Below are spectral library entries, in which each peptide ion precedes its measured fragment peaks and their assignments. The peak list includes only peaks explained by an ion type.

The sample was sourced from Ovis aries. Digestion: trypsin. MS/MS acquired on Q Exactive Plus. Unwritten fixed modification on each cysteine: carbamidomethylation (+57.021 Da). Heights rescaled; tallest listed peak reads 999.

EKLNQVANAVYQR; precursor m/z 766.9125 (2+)
136.076 60 immonium Y
175.119 201 y1
228.134 64 LN internal
240.134 586 b2-H2O
243.109 90 NQ internal
258.145 151 b2
286.151 55 y2-NH3
292.129 46 YQ internal
303.177 94 y2
342.176 43 NQV internal
353.218 199 b3-H2O
356.193 117 LNQ internal
371.229 313 b3
449.213 85 y3-NH3
455.262 39 LNQV internal
466.241 255 y3
467.259 116 b4-H2O
468.249 63 b4-NH3
485.273 70 b4
565.309 141 y4
595.320 44 b5-H2O
596.306 61 b5-NH3
613.329 33 b5
636.347 175 y5
694.384 41 b6-H2O
695.376 33 b6-NH3
702.394 52 y12²⁺
712.398 38 b6
733.361 45 y6-NH3
750.389 345 y6
758.403 70 p-NH3²⁺
804.402 47 y7-NH3
821.425 999 y7
920.494 631 y8
1031.528 101 y9-NH3
1048.553 326 y9
1145.573 87 y10-NH3
1162.596 594 y10
1258.659 44 y11-NH3
1275.681 384 y11
P(correct): 99%

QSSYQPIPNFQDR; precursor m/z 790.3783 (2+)
120.081 71 immonium F
136.076 396 immonium Y
175.119 169 y1
188.103 37 a2
198.087 81 b2-H2O
199.071 35 b2-NH3
212.104 40 PN internal
216.098 110 b2
223.107 70 SY-CO internal
226.118 26 QP internal
244.092 32 QD internal
251.103 29 SY internal
285.120 81 b3-H2O
292.129 72 YQ internal
303.129 43 b3
448.183 69 b4-H2O
449.166 45 b4-NH3
466.190 48 b4
548.244 31 y4-NH3
548.778 25 y9-H2O²⁺
565.271 40 y4
576.240 86 b5-H2O
577.231 38 b5-NH3
602.255 48 PNFQD internal
679.314 30 y5
759.340 82 y6-NH3
776.368 540 y6
781.373 40 p-H2O²⁺
889.455 46 y7
969.481 42 y8-NH3
986.505 999 y8
1096.543 32 y9-H2O
1097.542 115 y9-NH3
1114.569 75 y9
1277.627 76 y10
1364.665 65 y11
P(correct): 99%

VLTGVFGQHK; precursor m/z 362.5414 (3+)
84.045 60 immonium Q-NH3
84.081 124 immonium K-NH3
86.097 999 immonium L/I
110.071 167 immonium H
120.081 572 immonium F
129.102 157 y1-H2O
130.086 64 y1-NH3
131.081 29 TG-CO internal
147.113 92 y1
159.076 74 TG internal
185.165 143 a2
187.144 48 LT-CO internal
213.159 31 b2
215.139 24 LT internal
258.144 41 TGV internal
266.161 62 y2-H2O
284.171 95 y2
308.663 24 y5²⁺
323.146 19 GQH internal
469.251 96 y4
616.319 136 y5
715.387 19 y6
772.408 44 y7
P(correct): 99%

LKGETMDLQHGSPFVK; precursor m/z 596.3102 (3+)
129.102 999 y1-H2O
130.086 163 y1-NH3
147.113 213 y1
242.186 51 b2
246.181 94 y2
270.108 44 GET-H2O internal
288.119 103 GET internal
348.122 57 TMD internal
386.212 39 y7²⁺
490.302 133 y4
577.340 39 y5
634.357 153 y6
649.312 32 b12²⁺
680.343 29 y12²⁺
771.413 177 y7
773.373 61 y14²⁺
775.366 62 b7
882.445 61 y8-NH3
899.476 31 y8
1012.569 32 y9
1127.586 62 y10
P(correct): 99%